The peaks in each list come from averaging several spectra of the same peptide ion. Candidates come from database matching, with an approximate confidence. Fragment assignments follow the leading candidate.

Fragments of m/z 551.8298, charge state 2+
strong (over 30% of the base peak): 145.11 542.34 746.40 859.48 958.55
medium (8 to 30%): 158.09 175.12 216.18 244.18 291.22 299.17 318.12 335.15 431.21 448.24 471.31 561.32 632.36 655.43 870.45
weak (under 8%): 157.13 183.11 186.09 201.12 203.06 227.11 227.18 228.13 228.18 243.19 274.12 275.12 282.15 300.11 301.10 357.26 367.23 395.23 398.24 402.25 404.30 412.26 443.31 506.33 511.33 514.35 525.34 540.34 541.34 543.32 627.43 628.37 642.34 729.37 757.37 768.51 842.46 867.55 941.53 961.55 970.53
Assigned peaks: y1 +R (175.12), y2 +C(cam) (335.15), y3 +I (448.24), y4 +I (561.32), y5 +A (632.36), y6 +N (746.40), y7 +L (859.48), b1 +(itraq4)-V (244.18), b2 +L (357.26), b3 +N (471.31), b4 +A (542.34), b5 +I (655.43), b6 +I (768.51), y1-NH3 (158.09), y2-NH3 (318.12), y3-NH3 (431.21), y6-NH3 (729.37), y7-NH3 (842.46), a1 (216.18), a3 (443.31), a4 (514.35), a5 (627.43), p-NH3^2 (543.32), int(NA) (186.09), int(II) (227.18), int(LN) (228.13), int(IC(cam)) (274.12), int(LNA) (299.17), int(LNAI) (412.26), cleaved tag (145.11)
Candidates:
1. (itraq4)-VLNAIIC(cam)R, confident
Monoisotopic mass: 1101.6450 Da | Bond coverage: 7 of 7 | Residues the ladder does not order: none

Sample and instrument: Species: Plasmodium falciparum. The spectra were recorded with HCD fragmentation.